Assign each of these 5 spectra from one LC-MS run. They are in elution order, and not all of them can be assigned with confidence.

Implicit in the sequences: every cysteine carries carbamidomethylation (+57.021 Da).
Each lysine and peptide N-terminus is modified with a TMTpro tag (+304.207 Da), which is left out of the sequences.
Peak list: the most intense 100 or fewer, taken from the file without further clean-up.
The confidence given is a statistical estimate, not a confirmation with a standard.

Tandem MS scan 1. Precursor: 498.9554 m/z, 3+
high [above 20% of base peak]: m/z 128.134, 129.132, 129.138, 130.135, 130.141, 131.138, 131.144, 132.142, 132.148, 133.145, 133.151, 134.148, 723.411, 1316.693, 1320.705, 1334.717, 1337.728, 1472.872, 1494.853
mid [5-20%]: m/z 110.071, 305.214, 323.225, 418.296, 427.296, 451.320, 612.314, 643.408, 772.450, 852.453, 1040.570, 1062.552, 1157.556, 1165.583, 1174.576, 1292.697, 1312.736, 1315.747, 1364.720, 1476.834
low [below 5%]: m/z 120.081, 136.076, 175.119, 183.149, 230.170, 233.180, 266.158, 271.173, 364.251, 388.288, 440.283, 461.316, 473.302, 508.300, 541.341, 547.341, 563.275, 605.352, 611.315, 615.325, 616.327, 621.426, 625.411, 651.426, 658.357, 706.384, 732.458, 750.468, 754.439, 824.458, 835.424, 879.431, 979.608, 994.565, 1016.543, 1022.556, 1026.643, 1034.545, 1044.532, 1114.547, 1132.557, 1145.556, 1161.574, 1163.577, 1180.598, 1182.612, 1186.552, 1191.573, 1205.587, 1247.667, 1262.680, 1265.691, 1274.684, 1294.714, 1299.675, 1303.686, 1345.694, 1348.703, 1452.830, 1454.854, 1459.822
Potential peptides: {"RFDEAVK with a sodium ion in place of a proton (+21.982 Da); the site is not settled": 0.40, "something unlisted": 0.60}
Measured neutral mass: 1493.844 Da
Identified fragments: 120.081: Imm-F | 128.134: reporter | 129.132: reporter | 129.138: reporter | 130.135: reporter | 130.141: reporter | 131.138: reporter | 131.144: reporter | 132.142: reporter | 132.148: reporter | 133.145: reporter | 133.151: reporter | 134.148: reporter | 305.214: tag ion | 451.320: y1 | 461.316: b1 | 621.426: y3 | 706.384: b3-NH3 | 723.411: b3 | 754.439: y4-H2O | 772.450: y4 | 1016.543: y6-H2O | 1034.545: y6 | 1044.532: b6 | 1494.853: precursor

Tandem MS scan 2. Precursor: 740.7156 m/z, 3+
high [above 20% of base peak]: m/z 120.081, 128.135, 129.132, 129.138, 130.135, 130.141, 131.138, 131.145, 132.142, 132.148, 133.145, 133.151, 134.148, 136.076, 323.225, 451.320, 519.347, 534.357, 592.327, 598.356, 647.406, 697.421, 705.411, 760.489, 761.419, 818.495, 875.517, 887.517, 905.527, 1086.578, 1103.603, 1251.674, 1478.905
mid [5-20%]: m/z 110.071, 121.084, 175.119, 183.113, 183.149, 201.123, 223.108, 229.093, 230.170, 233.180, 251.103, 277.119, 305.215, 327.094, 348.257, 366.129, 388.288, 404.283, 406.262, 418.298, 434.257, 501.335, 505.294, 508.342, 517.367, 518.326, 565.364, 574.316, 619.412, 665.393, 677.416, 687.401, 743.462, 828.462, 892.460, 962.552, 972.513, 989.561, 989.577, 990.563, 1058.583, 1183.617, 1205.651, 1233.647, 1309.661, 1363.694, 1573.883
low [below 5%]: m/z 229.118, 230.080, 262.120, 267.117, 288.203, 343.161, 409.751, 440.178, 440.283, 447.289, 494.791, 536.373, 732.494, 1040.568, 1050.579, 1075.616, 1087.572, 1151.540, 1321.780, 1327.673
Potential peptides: {"EASILSYDGSMYM(ox)K at M+1": 0.99}
Cleavages seen: 12 of 13; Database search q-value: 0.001; Measured neutral mass: 2219.125 Da (M+1 peak)
Identified fragments: 128.135: reporter | 129.132: reporter | 129.138: reporter | 130.135: reporter | 130.141: reporter | 131.138: reporter | 131.145: reporter | 132.142: reporter | 132.148: reporter | 133.145: reporter | 133.151: reporter | 134.148: reporter | 136.076: Imm-Y | 305.215: tag ion | 366.129: int. SYD | 406.262: a1 | 434.257: b1 | 451.320: y1 | 505.294: b2 | 534.357: y2-CH4SO | 574.316: b3-H2O | 592.327: b3 | 598.356: y2 | 677.416: a4 | 687.401: b4-H2O | 697.421: y3-CH4SO | 705.411: b4 | 761.419: y3 | 818.495: b5 | 828.462: y4-CH4SO | 887.517: b6-H2O | 892.460: y4 | 905.527: b6 | 972.513: y6-CH4SO | 1050.579: b7-H2O | 1151.540: y7 | 1183.617: b8 | 1309.661: b10-H2O | 1327.673: b10

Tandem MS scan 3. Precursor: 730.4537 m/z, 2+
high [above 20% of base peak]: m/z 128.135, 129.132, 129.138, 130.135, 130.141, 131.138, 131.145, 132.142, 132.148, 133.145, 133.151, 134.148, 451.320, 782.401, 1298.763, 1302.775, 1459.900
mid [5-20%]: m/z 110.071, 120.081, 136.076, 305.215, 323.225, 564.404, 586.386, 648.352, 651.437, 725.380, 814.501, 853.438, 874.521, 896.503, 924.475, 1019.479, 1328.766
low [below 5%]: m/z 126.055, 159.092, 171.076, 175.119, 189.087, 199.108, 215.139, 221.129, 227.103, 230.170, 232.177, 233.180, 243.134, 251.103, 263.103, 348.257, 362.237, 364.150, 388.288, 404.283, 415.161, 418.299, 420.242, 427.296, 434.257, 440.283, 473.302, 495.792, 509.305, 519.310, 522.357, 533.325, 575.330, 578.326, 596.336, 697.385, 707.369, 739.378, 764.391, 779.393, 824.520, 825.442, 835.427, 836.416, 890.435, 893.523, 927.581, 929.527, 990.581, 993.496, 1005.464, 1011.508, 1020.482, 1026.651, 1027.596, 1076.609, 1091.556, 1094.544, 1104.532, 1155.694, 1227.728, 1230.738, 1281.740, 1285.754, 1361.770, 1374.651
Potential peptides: {"EVLLDIK and a sodium ion in place of a proton (+21.982 Da), position not fixed by the fragments": 0.40, "something unlisted": 0.60}
Measured neutral mass: 1458.893 Da
Identified fragments: 128.135: reporter | 129.132: reporter | 129.138: reporter | 130.135: reporter | 130.141: reporter | 131.138: reporter | 131.145: reporter | 132.142: reporter | 132.148: reporter | 133.145: reporter | 133.151: reporter | 134.148: reporter | 305.215: tag ion | 434.257: b1 | 451.320: y1 | 533.325: b2 | 564.404: y2 | 814.501: y4 | 896.503: b5 | 927.581: y5 | 1026.651: y6 | 1459.900: precursor

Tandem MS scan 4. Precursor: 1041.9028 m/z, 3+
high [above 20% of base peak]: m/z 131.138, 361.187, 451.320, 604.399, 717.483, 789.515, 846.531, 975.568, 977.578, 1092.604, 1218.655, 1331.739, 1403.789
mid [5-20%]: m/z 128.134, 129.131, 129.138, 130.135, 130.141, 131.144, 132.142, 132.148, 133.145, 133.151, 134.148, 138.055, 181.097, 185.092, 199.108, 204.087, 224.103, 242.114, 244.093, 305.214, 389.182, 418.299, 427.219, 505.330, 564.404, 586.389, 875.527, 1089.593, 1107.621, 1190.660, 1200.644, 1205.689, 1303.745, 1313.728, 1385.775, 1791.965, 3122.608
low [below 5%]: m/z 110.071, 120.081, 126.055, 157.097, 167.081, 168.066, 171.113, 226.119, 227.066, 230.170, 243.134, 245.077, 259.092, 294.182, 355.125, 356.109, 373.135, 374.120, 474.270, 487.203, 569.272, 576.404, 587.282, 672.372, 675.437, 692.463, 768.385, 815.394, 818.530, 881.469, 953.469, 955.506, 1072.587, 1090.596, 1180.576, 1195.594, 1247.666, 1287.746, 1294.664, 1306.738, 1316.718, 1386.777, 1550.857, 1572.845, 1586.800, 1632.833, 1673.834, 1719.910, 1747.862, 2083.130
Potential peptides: {"LSVLEEDQLPSGFPTIDMGPQLK at M+1": 0.99}
Cleavages seen: 18 of 22; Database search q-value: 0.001; Measured neutral mass: 3122.687 Da (M+1 peak)
Identified fragments: 120.081: Imm-F | 128.134: reporter | 129.131: reporter | 129.138: reporter | 130.135: reporter | 130.141: reporter | 131.138: reporter | 131.144: reporter | 132.142: reporter | 132.148: reporter | 133.145: reporter | 133.151: reporter | 134.148: reporter | 157.097: int. PS-CO | 167.081: int. PS-H2O | 171.113: int. PT-CO | 181.097: int. PT-H2O | 185.092: int. PS | 199.108: int. PT | 224.103: int. PSG-H2O | 226.119: int. PQ | 227.066: int. ED-H2O | 242.114: int. PSG | 243.134: int. LE | 244.093: int. DQ | 245.077: int. ED | 259.092: int. EE | 305.214: tag ion | 355.125: int. EDQ-H2O | 356.109: int. EED-H2O | 373.135: int. EDQ | 374.120: int. EED | 389.182: int. PSGF | 418.299: b1 | 427.219: int. PTID | 451.320: y1 | 487.203: int. LEED | 505.330: b2 | 564.404: y2 | 576.404: a3 | 586.389: b3-H2O | 587.282: int. PSGFPT | 604.399: b3 | 675.437: y3-NH3 | 692.463: y3 | 717.483: b4 | 789.515: y4 | 818.530: a5 | 846.531: b5 | 975.568: b6 | 977.578: y6 | 1072.587: b7-H2O | 1092.604: y7 | 1190.660: a8 | 1200.644: b8-H2O | 1205.689: y8 | 1218.655: b8 | 1303.745: a9 | 1306.738: y9 | 1313.728: b9-H2O | 1331.739: b9 | 1385.775: y10-H2O | 1386.777: y10-H2O isotope | 1403.789: y10 | 1550.857: y11 | 1572.845: b12 | 1719.910: b13 | 1791.965: y14

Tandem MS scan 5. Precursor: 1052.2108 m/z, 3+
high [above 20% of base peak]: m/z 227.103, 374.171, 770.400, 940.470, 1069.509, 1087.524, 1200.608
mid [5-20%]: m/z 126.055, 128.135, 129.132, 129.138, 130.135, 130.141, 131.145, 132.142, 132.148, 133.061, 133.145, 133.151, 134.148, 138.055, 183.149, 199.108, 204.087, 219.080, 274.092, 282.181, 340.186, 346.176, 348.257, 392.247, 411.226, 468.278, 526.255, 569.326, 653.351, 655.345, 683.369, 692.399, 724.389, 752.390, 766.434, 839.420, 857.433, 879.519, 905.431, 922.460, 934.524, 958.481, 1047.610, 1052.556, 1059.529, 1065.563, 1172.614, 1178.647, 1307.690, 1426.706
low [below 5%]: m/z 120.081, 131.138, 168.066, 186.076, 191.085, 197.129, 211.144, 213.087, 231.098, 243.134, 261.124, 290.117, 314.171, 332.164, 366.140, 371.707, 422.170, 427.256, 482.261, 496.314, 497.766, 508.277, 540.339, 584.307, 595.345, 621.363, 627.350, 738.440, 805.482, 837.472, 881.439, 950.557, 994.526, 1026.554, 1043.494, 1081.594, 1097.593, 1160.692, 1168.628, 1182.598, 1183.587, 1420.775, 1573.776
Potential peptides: {"YTNSSTEIPEFPIAPEIALELLM(ox)AAN": 0.90}
Mass error: -0.3 ppm; Cleavages seen: 11 of 25; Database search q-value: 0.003; Measured neutral mass: 3153.611 Da
Identified fragments: 120.081: Imm-F | 128.135: reporter | 129.132: reporter | 129.138: reporter | 130.135: reporter | 130.141: reporter | 131.138: reporter | 131.145: reporter | 132.142: reporter | 132.148: reporter | 133.145: reporter | 133.151: reporter | 134.148: reporter | 183.149: int. IP-CO | 191.085: int. M(ox)A-CO | 199.108: int. PE-CO | 211.144: int. IP | 213.087: int. TE-H2O | 219.080: int. M(ox)A | 227.103: int. PE | 231.098: int. TE | 243.134: int. EI | 282.181: int. PIA | 290.117: int. M(ox)AA | 314.171: int. EIA | 332.164: int. LM(ox)A | 340.186: int. EIP | 374.171: int. PEF | 411.226: int. IAPE | 422.170: y4 | 427.256: int. EIAL | 468.278: b1 | 508.277: int. PIAPE | 569.326: b2 | 584.307: int. PEFPI | 621.363: int. PIAPEI | 653.351: int. PEIALE | 655.345: int. PEFPIA | 683.369: b3 | 752.390: b4-H2O | 770.400: b4 | 839.420: b5-H2O | 857.433: b5 | 940.470: b6-H2O | 958.481: b6 | 1059.529: a7 | 1069.509: b7-H2O | 1087.524: b7 | 1172.614: a8 | 1182.598: b8-H2O | 1183.587: b8-NH3 | 1200.608: b8 | 1426.706: b10 | 1573.776: b11

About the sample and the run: In terms of species, the sample is from Rattus norvegicus. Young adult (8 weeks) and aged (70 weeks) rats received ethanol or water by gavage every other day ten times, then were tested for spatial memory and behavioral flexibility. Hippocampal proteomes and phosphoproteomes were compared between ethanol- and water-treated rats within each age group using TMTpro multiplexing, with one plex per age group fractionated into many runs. Recorded for this sample: material: hippocampus; time: aged (70 weeks old at start); tmt mix: ethanol gavage and water gavage rats; fraction: 4. Digestion protease: trypsin. Instrument: Q Exactive HF.